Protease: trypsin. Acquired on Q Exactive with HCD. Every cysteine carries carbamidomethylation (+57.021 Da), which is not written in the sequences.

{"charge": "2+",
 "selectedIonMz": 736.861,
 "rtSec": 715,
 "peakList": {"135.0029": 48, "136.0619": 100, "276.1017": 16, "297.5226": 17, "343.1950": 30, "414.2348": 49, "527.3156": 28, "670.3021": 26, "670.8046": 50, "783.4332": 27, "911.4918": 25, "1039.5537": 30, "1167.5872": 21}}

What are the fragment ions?
- 276.1017: int M[+15.9949]Q
- 343.1950: y3
- 414.2348: y4
- 527.3156: y5
- 783.4332: y7
- 911.4918: y8
- 1039.5537: y9

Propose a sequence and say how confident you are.
ASM[+15.9949]QQQQQLASAR[+10.0083]
Conf.: 99%

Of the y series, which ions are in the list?
y3, y4, y5, y7, y8 and y9.